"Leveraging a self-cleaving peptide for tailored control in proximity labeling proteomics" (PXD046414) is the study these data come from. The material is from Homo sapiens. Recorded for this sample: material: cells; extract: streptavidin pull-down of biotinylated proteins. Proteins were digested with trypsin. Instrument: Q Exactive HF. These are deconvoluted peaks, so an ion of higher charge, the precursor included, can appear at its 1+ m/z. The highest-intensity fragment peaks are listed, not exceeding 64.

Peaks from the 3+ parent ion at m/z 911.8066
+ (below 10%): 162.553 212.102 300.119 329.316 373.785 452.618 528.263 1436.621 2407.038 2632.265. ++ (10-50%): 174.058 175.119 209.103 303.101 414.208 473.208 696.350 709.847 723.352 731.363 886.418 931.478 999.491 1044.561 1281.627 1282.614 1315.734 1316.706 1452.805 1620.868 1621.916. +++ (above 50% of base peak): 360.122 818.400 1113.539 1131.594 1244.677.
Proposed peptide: (+42.01)-MEGLLHYINPAHAISLLSALNEER (confidence 99%)
PTMs: acetylation on the N-terminus; Elemental formula: C121H193N33O37S; Error: +0.9 ppm; Bonds covered: 17 of 23; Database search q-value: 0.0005; Protein: Zinc finger and BTB domain-containing protein 21 (ZBTB21, Q9ULJ3); Residues the ladder does not order: L5-H6, P10-A11, A19-E23
Annotated peaks:
175.12 → y1
731.36 → y6
818.40 → y7
931.48 → y8
1044.56 → y9
1131.59 → y10
1244.68 → y11
1315.73 → y12
1452.81 → y13
1620.87 → y15
174.06 → b1
303.10 → b2
360.12 → b3
473.21 → b4
723.35 → b6
886.42 → b7
999.49 → b8
1113.54 → b9
1281.63 → b11
709.85 → b12^2
209.10 → internal AH
212.10 → internal NP